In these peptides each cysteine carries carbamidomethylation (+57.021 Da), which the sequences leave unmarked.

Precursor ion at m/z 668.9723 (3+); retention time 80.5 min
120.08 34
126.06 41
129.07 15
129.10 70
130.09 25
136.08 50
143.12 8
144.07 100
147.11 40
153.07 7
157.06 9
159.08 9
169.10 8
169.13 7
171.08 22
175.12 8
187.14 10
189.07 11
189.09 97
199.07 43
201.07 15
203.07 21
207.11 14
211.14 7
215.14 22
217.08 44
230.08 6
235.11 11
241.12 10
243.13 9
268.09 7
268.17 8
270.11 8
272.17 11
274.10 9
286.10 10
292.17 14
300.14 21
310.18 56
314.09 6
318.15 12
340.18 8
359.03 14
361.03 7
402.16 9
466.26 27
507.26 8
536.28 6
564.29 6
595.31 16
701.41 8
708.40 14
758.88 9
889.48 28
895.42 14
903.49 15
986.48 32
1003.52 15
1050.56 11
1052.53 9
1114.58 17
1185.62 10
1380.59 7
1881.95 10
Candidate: DTSDATDNAKDYIEGVYK (confidence 0.99)
Modifications: none
Elemental formula: C85H129N21O35
Precursor mass error: -0.5 ppm
Intensity explained: 47%
Bonds covered: 9 of 17
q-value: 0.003
Precursor neutral mass: 2003.895 Da
Fragment annotation: 147.11 (y1 +K) | 310.18 (y2 +Y) | 466.26 (y4 +GV) | 595.31 (y5 +E) | 708.40 (y6 +I) | 986.48 (y8 +DY) | 1114.58 (y9 +K) | 1185.62 (y10 +A) | 217.08 (b2 +DT) | 129.10 (y1-H2O) | 130.09 (y1-NH3) | 292.17 (y2-H2O) | 199.07 (b2-H2O) | 286.10 (b3-H2O) | 189.09 (a2) | 274.10 (int. SDA) | 402.16 (int. ATDN) | 136.08 (imm(Y))

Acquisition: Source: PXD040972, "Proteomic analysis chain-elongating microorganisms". Recorded for this sample: organism: Clostridium kluyveri-dominated enrichment culture; material: cell pellet; medium: mineral medium. Proteins were digested with trypsin. Fragment spectra were generated by HCD and measured on Q Exactive.